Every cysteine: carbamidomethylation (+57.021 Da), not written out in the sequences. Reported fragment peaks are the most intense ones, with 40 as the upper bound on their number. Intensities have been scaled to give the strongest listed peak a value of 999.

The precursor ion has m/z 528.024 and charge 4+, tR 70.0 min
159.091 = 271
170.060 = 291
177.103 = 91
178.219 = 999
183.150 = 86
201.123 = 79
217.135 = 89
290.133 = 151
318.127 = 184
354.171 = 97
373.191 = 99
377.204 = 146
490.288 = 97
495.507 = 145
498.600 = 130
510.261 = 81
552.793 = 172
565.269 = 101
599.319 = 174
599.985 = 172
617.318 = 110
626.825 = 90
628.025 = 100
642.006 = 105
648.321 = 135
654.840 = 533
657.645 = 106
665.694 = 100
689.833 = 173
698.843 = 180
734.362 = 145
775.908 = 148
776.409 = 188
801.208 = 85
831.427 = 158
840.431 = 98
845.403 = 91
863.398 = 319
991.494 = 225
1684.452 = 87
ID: WMLQK(+114.04)GFLKEEDLTEK, probability 0.99
Modifications: a diglycine remnant of ubiquitin on K5
Theoretical neutral mass: 2108.0612 Da
Matched intensity: 45%
Protein: Cystathionine beta-synthase (CBS, P35520)
Protein's organism: Homo sapiens
Order not fixed by the main ion series: W1-M2, L3-Q4, G6-F7, E11-D12, T14-K16
Peak labels: 159.091 imm. W; 290.133 a2; 318.127 b2; 373.191 internal MLQ; 377.204 y3; 490.288 y4; 552.793 y9(2+); 617.318 y10-H2O(2+); 654.840 y11(2+); 734.362 y6; 775.908 y12(2+); 776.409 y12(2+) 13C; 831.427 y13-NH3(2+); 840.431 b6-H2O; 863.398 y7; 991.494 y8

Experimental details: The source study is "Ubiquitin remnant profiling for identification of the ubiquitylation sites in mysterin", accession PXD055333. The biological material was derived from Homo sapiens. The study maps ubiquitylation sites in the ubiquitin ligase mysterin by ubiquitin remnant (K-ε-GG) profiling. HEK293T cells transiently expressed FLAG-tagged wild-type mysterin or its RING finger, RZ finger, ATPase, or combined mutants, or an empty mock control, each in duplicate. Conditions of this sample: strain: HEK293T; material: cells; genotype: mysterin RING finger mutant (H4014N) overexpression; extract: K-ε-GG ubiquitin remnant peptide enrichment. Proteins were proteolysed with trypsin. Instrument = Orbitrap Fusion Lumos; fragmentation = HCD.